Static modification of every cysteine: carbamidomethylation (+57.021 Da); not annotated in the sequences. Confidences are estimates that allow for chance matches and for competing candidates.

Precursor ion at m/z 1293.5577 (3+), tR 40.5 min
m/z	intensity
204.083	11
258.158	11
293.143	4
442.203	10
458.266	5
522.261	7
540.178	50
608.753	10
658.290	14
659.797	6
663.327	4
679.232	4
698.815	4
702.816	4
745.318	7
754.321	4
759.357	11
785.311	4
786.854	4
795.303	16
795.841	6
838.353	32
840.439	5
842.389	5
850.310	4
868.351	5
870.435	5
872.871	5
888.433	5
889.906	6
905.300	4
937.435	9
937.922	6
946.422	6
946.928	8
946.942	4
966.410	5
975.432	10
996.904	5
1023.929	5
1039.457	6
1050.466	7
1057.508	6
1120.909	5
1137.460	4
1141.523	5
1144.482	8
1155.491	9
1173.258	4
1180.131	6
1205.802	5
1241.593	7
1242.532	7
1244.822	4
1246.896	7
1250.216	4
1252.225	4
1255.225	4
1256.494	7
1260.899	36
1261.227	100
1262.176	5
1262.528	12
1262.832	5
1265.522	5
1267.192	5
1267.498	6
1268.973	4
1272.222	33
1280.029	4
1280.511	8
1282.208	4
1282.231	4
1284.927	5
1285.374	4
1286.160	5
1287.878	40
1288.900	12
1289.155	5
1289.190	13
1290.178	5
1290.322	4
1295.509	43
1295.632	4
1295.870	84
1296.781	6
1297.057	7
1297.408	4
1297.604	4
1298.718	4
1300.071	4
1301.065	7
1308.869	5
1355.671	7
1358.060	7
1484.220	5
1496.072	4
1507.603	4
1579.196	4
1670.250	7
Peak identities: 522.261 (y4), 838.353 (y7), 937.435 (y8), 1670.250 (y31^2), 258.158 (b2), 540.178 (b4), 795.303 (b7), 608.753 (b11^2), 658.290 (b12^2), 745.318 (b14^2), 795.841 (b15^2), 889.906 (b17^2), 946.422 (b18^2), 1039.457 (b20^2), 1242.532 (b23^2), 1300.071 (b24^2), 1507.603 (y13-NH3), 754.321 (y13-NH3^2), 442.203 (b4-H3PO4), 786.854 (b15-H2O^2), 937.922 (b18-NH3^2), 966.410 (b19-NH3^2), 1260.899 (parent-H3PO4^3), 1272.222 (parent-CH4SO^3), 1287.878 (parent-NH3^3), 946.928 (b18^2+i), 1261.227 (parent-H3PO4^3+i)
Candidate: RTS(ph)DPSAAVNHVSSTTSLGENYEDDDLVNSDEVM(ox)K (favoured, 70%); or RT(ph)SDPSAAVNHVSSTTSLGENYEDDDLVNSDEVM(ox)K (outside chance, 20%)
Too few site-determining ions to place the modification firmly.
Source protein: Atlastin-2 (ATL2, Q8NHH9)
Protein's organism: Homo sapiens

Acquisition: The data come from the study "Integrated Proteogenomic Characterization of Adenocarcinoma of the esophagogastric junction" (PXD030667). The biological source of the sample is Homo sapiens. The peptides come from proteins digested with trypsin. Instrument used: autoflex.